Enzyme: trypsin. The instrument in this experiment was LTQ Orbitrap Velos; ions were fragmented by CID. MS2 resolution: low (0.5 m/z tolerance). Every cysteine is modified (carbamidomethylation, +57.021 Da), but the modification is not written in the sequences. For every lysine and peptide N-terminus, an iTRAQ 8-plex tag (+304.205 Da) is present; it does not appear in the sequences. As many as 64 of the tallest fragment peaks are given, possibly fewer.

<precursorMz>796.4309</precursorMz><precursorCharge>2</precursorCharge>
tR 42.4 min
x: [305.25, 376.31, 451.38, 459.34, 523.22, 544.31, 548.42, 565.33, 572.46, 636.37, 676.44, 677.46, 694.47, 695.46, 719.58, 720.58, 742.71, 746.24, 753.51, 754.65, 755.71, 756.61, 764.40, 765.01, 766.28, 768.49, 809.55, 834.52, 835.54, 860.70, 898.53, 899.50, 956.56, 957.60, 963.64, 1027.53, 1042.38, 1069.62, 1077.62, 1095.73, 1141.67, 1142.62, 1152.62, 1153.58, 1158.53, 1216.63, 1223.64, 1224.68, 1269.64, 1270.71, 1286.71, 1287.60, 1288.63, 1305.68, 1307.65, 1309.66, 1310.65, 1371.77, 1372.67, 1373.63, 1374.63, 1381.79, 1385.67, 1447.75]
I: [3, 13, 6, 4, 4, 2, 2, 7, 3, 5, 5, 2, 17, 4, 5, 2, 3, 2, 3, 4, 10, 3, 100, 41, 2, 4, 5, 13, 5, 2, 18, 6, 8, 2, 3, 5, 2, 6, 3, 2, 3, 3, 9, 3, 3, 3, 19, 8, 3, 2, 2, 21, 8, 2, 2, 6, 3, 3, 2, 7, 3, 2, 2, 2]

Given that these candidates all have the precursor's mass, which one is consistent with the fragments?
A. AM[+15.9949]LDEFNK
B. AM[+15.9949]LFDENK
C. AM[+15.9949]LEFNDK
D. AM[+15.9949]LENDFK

B = AM[+15.9949]LFDENK. How many b and y ions match? 10 for A, 13 for B, 9 for C and 9 for D.

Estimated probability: 0.99
Ions assigned: b1 = 376.31; y1 = 451.38; b2 = 523.22; y2-NH3 = 548.42; y2 = 565.33; b3 = 636.37; y3-H2O = 676.44; y3 = 694.47; y3 iso1 = 695.46; y4 = 809.55; b5 = 898.53; b5 iso1 = 899.50; y5 = 956.56; y5 iso1 = 957.60; b6 = 1027.53; y6 = 1069.62; b7 = 1141.67; b7 iso1 = 1142.62; y7 = 1216.63